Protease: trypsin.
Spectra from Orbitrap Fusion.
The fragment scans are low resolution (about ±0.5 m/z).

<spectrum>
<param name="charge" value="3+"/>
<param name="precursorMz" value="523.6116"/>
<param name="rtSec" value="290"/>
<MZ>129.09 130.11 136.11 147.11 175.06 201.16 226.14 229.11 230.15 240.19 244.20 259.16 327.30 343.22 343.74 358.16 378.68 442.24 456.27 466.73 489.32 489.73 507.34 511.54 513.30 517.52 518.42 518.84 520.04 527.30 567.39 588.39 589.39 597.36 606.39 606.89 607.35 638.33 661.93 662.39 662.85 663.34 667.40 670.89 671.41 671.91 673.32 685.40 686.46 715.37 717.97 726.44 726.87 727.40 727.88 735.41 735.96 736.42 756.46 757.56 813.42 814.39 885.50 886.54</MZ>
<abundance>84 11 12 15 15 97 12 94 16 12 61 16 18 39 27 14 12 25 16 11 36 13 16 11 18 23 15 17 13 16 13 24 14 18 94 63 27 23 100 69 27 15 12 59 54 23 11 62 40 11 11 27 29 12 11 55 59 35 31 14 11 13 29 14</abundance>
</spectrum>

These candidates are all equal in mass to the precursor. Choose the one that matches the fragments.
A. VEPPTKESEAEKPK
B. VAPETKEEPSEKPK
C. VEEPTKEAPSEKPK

The answer is C, VEEPTKEAPSEKPK.

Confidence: near certain, 99%
Fragment annotation: 201.16 (a2); 229.11 (b2); 606.39 (y11 2+); 129.09 (y1-H2O); 685.40 (y6); 244.20 (y2); 670.89 (y12 2+); 735.41 (y13 2+); 756.46 (y7); 885.50 (y8); 588.39 (y5); 507.34 (y9 2+); 147.11 (y1); 358.16 (b3); 757.56 (y7 isotope); 886.54 (y8 isotope); 378.68 (y7 2+); 226.14 (y2-H2O); 667.40 (b6-NH3 or y6-H2O); 813.42 (b7)